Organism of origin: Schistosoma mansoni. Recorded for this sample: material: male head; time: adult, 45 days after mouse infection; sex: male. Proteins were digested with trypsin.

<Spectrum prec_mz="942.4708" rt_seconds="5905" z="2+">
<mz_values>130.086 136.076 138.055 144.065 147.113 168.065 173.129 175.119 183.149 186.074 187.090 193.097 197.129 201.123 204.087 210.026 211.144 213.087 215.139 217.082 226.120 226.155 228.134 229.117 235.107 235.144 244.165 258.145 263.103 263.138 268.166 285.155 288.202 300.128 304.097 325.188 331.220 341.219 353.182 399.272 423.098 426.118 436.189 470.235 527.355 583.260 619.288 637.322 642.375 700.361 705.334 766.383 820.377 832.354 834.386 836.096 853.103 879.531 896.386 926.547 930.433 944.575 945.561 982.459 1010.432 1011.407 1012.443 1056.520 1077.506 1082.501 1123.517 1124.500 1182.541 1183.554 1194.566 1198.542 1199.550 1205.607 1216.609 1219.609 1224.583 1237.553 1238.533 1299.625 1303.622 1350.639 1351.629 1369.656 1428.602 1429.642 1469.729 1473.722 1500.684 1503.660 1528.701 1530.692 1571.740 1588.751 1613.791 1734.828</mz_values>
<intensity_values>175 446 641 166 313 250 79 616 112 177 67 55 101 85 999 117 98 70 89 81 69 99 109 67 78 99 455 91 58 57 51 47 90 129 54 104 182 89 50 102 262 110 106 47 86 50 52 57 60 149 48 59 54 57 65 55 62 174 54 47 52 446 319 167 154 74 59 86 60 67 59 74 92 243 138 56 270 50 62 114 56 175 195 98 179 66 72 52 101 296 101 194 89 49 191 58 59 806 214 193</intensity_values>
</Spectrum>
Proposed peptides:
#1 RGYIFESETDTEVIPK, probability 90%
Modifications: none | Monoisotopic mass: 1882.9313 Da | Share of listed intensity explained: 13% | Measured neutral mass: 1882.927 Da | Order not fixed by the main ion series: R1-E6, S7-E8, T9-D10, T11-E12, V13-I14
Annotation: {"y1-NH3+": 130.086, "immonium Y": 136.076, "y1+": 147.113, "y2-H2O+": 226.155, "y2+": 244.165, "b6+": 766.383, "b8+": 982.459, "b10+": 1198.542, "b12+": 1428.602}